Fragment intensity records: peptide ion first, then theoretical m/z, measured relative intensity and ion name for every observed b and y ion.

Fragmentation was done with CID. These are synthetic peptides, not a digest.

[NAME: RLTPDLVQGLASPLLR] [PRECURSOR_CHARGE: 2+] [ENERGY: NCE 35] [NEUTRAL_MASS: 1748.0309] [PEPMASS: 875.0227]
   Product m/z      rel. int.     assignment
        270.19              1             b2
        288.20              1             y2
        371.24              2             b3
        401.29              1             y3
        462.27              1          b8 2+
        468.29              1             b4
        477.79              1          y9 2+
        490.78              1          b9 2+
        498.34              4             y4
        527.32              1         y10 2+
        547.32              2         b10 2+
        582.84              1         b11 2+
        583.32             65             b5
        585.37              4             y5
        626.36              1         b12 2+
        641.38              1         y12 2+
        656.41              4             y6
        674.88              1         b13 2+
        689.91              1         y13 2+
        696.40              4             b6
        731.42              2         b14 2+
        740.43              2         y14 2+
        769.49              3             y7
        787.97              1         b15 2+
        795.47              6             b7
        826.51              8             y8
        923.53              6             b8
        954.57              4             y9
        980.55              4             b9
       1053.64              4            y10
       1093.64              5            b10
       1164.67              8            b11
       1166.73            100            y11
       1251.71             14            b12
       1281.75              2            y12
       1348.76              1            b13
       1378.81             10            y13
       1461.84              4            b14
       1479.85              4            y14
       1574.93             10            b15
       1592.94              6            y15
$$$$

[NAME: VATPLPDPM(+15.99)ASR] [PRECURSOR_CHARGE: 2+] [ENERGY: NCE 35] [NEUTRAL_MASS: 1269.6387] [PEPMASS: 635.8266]
   Product m/z      rel. int.     assignment
        262.15              1             y2
        272.16              6             b3
        333.19              1             y3
        346.66              1          y6 2+
        369.21              1             b4
        395.18              4          y7 2+
        451.72              2          y8 2+
        480.22              1             y4
        482.30             11             b5
        500.25            100          y9 2+
        550.77             51         y10 2+
        577.28             14             y5
        579.35              1             b6
        586.29              3         y11 2+
        692.30              1             y6
        694.38              3             b7
        789.36             46             y7
        791.43              2             b8
        902.44              4             y8
        999.49             27             y9
       1009.50              1            b10
       1096.53              1            b11
       1100.54              1            y10
       1171.58              1            y11
$$$$

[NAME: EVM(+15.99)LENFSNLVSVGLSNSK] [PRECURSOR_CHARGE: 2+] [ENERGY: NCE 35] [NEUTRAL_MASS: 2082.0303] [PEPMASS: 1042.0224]
   Product m/z      rel. int.     assignment
        348.19              5             y3
        376.15              4             b3
        435.22             12             y4
        489.24              2             b4
        502.29              1         y10 2+
        548.30              5             y5
        559.31             27         y11 2+
        602.83              2         y12 2+
        605.33             77             y6
        618.28              3             b5
        676.36              2         y13 2+
        704.39             19             y7
        732.32              3             b6
        733.39              1         y14 2+
        791.43            100             y8
        854.45              2         y16 2+
        879.39             62             b7
        890.49             28             y9
        927.97              7         y17 2+
        966.42             16             b8
        977.50             15         y18 2+
       1003.58             14            y10
       1080.47              3             b9
       1117.62             11            y11
       1193.55             18            b10
       1204.65             35            y12
       1292.62             50            b11
       1351.72             11            y13
       1379.65             10            b12
       1465.76             22            y14
       1478.72             33            b13
       1535.74              6            b14
       1594.81              8            y15
       1648.83              8            b15
       1707.89              4            y16
       1735.86              4            b16
       1849.90              2            b17
       1936.93              1            b18
       1953.99              1            y18
$$$$

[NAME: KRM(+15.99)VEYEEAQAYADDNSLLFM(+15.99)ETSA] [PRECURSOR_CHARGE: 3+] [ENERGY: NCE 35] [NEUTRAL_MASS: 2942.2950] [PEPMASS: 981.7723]
   Product m/z      rel. int.     assignment
        278.13              1             y3
        285.20              1             b2
        407.18              2             y4
        412.21              3          b6 2+
        432.24              1             b3
        476.73              6          b7 2+
        531.31              2             b4
        541.25              8          b8 2+
        554.21              9             y5
        576.77             15          b9 2+
        640.80             44         b10 2+
        660.35              6             b5
        676.32             61         b11 2+
        701.28             17             y6
        757.85             72         b12 2+
        793.37             61         b13 2+
        814.37             16             y7
        823.41              7             b6
        850.88             23         b14 2+
        908.40             30         b15 2+
        927.45             20             y8
        952.46             28             b7
        965.42             14         b16 2+
       1008.93             13         b17 2+
       1014.48              2             y9
       1065.48             50         b18 2+
       1081.50              6             b8
       1122.02            100         b19 2+
       1128.52              7            y10
       1152.54              9             b9
       1195.55             69         b20 2+
       1243.55              7            y11
       1269.07             23         b21 2+
       1280.59              3            b10
       1333.59             41         b22 2+
       1351.63              3            b11
       1358.58             14            y12
       1384.11             36         b23 2+
       1408.11              1         y24 2+
       1427.63              2         b24 2+
       1429.62             33            y13
       1514.69              1            b12
       1585.73              1            b13
       1592.68             16            y14
       1663.72             11            y15
       1700.76              1            b14
       1791.77              3            y16
       1815.79              1            b15
       1862.81              2            y17
       1991.85              1            y18
$$$$

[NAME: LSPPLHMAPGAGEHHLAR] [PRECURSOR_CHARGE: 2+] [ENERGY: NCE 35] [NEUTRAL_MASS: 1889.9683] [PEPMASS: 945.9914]
   Product m/z      rel. int.     assignment
        359.24              3             y3
        395.23              1             b4
        474.24              1          y9 2+
        496.30              8             y4
        501.27              1         b10 2+
        508.31              2             b5
        522.77              1         y10 2+
        633.36             21             y5
        645.37             11             b6
        698.35              1         b14 2+
        748.88              3         y14 2+
        762.40              1             y6
        776.41             22             b7
        819.42             12             y7
        823.42              1         b16 2+
        847.45             67             b8
        858.94              1         b17 2+
        890.46             35             y8
        944.50              1             b9
        947.48              1             y9
       1001.52              1            b10
       1044.53            100            y10
       1072.56              3            b11
       1115.57             55            y11
       1129.58              1            b12
       1246.61             29            y12
       1258.62              6            b13
       1383.67              8            y13
       1395.68              2            b14
       1496.75              1            y14
       1532.74              1            b15
       1593.81              3            y15
       1690.86              1            y16
       1716.86              1            b17
$$$$

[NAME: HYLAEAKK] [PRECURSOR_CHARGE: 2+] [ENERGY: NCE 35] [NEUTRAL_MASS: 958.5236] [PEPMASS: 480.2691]
   Product m/z      rel. int.     assignment
        147.11             19             y1
        238.15              1          y4 2+
        243.13              3          b4 2+
        275.21              9             y2
        301.13             68             b2
        307.65              2          b5 2+
        330.21             10          y6 2+
        343.17              7          b6 2+
        346.24             32             y3
        414.21             25             b3
        475.29             31             y4
        485.25              5             b4
        546.32             26             y5
        614.29             45             b5
        659.41            100             y6
        685.33             58             b6
        813.43             81             b7
        822.47             39             y7
$$$$

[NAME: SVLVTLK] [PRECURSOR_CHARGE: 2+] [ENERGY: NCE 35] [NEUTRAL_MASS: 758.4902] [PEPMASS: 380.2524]
   Product m/z      rel. int.     assignment
        147.11              1             y1
        187.11             34             b2
        260.20              1             y2
        287.20              1          y5 2+
        300.19              5             b3
        336.74              1          y6 2+
        361.24              3             y3
        399.26              2             b4
        460.31              8             y4
        500.31              1             b5
        573.40            100             y5
        613.39              1             b6
        672.47              1             y6
$$$$

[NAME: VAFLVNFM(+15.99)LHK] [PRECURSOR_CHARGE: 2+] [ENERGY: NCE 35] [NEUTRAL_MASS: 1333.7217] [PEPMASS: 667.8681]
   Product m/z      rel. int.     assignment
        284.17              5             y2
        318.18             26             b3
        346.18              2          y5 2+
        397.26              7             y3
        403.20             14          y6 2+
        431.27             29             b4
        452.74              9          y7 2+
        509.28             19          y8 2+
        530.33             12             b5
        544.29              9             y4
        582.82            100          y9 2+
        594.82             13         b10 2+
        618.33             28         y10 2+
        644.38             13             b6
        691.36             15             y5
        791.45              3             b7
        805.40             77             y6
        904.47             61             y7
        938.48              2             b8
       1017.55             25             y8
       1051.56              5             b9
       1164.62              8             y9
       1188.62             16            b10
       1235.66              1            y10
$$$$

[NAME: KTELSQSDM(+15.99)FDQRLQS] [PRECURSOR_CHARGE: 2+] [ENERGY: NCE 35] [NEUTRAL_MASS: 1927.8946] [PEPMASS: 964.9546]
   Product m/z      rel. int.     assignment
        347.19              1             y3
        359.19              3             b3
        445.22              1          b8 2+
        472.28              2             b4
        503.29              9             y4
        559.31              5             b5
        578.26              1          y9 2+
        592.27              1         b10 2+
        631.35             95             y5
        687.37              5             b6
        713.81              2         b12 2+
        729.32              4         y12 2+
        746.38             17             y6
        774.40              7             b7
        791.86             17         b13 2+
        848.40             25         b14 2+
        889.43             52             b8
        893.45             11             y7
        900.91             17         y15 2+
        912.43            100         b15 2+
       1036.46              4             b9
       1040.48             34             y8
       1155.51             11             y9
       1183.53              5            b10
       1242.54             16            y10
       1298.56             84            b11
       1370.60             10            y11
       1426.62              3            b12
       1457.63             17            y12
       1570.72              8            y13
       1582.72              2            b13
       1695.80              1            b14
       1699.76              5            y14
       1800.81              1            y15
$$$$

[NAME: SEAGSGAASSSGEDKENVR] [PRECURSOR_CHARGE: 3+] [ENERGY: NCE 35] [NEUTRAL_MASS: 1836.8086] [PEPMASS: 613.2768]
   Product m/z      rel. int.     assignment
        175.12              1             y1
        217.08              9             b2
        259.14              1          y4 2+
        274.19              1             y2
        288.12              3             b3
        323.19              1          y5 2+
        345.14              1             b4
        388.23              1             y3
        432.17              1             b5
        473.73              1          y8 2+
        489.19              1             b6
        517.25              1          y9 2+
        517.27              1             y4
        560.77              1         y10 2+
        604.28              2         y11 2+
        631.27              1             b8
        639.80              4         y12 2+
        645.37              1             y5
        661.28              1         b15 2+
        675.32              4         y13 2+
        703.83             16         y14 2+
        718.30              1             b9
        725.80              1         b16 2+
        747.34             10         y15 2+
        760.39              1             y6
        775.86             29         y16 2+
        782.82              1         b17 2+
        805.33              1            b10
        811.37            100         y17 2+
        832.36              1         b18 2+
        875.90              1         y18 2+
        892.36              1            b11
        946.46              1             y8
       1033.49              1             y9
       1078.43              1            b13
       1120.52              1            y10
       1193.46              1            b14
       1207.55              1            y11
       1278.59              1            y12
$$$$

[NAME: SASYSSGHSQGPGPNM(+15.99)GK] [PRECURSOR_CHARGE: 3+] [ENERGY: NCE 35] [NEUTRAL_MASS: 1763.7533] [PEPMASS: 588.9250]
   Product m/z      rel. int.     assignment
        176.09              1          y3 2+
        204.13              1             y2
        233.11              1          y4 2+
        246.11              2             b3
        310.15              1          y6 2+
        351.17              1             y3
        358.67              8          y7 2+
        387.18              6          y8 2+
        389.16              1          b8 2+
        409.17              2             b4
        451.21              1          y9 2+
        465.21              1             y4
        494.73              2         y10 2+
        496.20              3             b5
        496.71              3         b10 2+
        525.22              3         b11 2+
        562.27              6             y5
        563.26              4         y11 2+
        573.74              2         b12 2+
        583.24              3             b6
        602.25              2         b13 2+
        619.29              1             y6
        635.29             12         y13 2+
        640.26              1             b7
        678.80             23         y14 2+
        707.80              1         b15 2+
        716.34              4             y7
        760.33             32         y15 2+
        773.36              5             y8
        777.32              1             b8
        781.32              1         b16 2+
        803.85            100         y16 2+
        839.37              1         y17 2+
        864.35              1             b9
        901.42              1             y9
        988.45              1            y10
        992.41              2            b10
       1049.43              2            b11
       1203.50              1            b13
$$$$